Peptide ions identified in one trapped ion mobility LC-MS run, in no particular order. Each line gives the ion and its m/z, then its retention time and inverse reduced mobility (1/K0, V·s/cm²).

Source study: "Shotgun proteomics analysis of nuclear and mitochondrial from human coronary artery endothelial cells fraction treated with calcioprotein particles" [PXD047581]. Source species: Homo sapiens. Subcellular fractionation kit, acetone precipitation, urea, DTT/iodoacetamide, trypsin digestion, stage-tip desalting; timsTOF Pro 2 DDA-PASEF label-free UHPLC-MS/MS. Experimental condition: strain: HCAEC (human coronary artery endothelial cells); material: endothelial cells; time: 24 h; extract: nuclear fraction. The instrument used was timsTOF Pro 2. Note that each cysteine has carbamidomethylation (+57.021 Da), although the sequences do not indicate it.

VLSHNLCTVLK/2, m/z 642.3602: 18.5 min, 1/K0 0.990
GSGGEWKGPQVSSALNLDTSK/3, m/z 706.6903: 28.2 min, 1/K0 0.880
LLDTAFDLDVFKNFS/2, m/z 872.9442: 52.0 min, 1/K0 1.099
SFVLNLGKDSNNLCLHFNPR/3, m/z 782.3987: 37.9 min, 1/K0 1.024
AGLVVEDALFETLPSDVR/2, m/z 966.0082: 49.5 min, 1/K0 1.185
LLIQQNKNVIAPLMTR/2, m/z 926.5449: 33.8 min, 1/K0 1.175
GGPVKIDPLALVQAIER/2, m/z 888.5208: 49.2 min, 1/K0 1.139
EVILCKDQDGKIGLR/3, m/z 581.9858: 18.2 min, 1/K0 0.880
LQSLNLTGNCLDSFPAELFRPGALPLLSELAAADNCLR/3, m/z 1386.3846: 54.0 min, 1/K0 1.203
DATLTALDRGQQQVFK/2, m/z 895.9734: 27.4 min, 1/K0 1.132
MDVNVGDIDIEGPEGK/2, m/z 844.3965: 36.1 min, 1/K0 1.058
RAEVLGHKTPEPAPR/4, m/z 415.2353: 8.5 min, 1/K0 0.799
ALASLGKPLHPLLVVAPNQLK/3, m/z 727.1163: 37.3 min, 1/K0 1.001
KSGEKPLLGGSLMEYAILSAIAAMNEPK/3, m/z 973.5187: 52.7 min, 1/K0 1.029
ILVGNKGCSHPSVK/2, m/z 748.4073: 8.4 min, 1/K0 1.063
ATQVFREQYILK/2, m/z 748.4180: 23.0 min, 1/K0 1.043
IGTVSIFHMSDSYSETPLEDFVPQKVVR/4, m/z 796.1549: 46.5 min, 1/K0 0.955
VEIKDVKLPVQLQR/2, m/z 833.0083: 29.2 min, 1/K0 1.090
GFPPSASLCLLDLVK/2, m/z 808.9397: 50.6 min, 1/K0 1.067
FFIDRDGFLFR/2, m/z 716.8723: 43.9 min, 1/K0 1.004
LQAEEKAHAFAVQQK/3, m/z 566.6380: 10.9 min, 1/K0 0.915
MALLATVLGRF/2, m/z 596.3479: 50.8 min, 1/K0 0.928
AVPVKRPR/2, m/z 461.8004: 6.8 min, 1/K0 0.809
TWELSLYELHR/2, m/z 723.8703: 36.2 min, 1/K0 1.024
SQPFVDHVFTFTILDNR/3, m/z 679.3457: 46.5 min, 1/K0 0.870
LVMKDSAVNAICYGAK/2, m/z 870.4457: 23.0 min, 1/K0 1.134
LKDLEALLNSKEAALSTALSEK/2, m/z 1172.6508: 41.5 min, 1/K0 1.308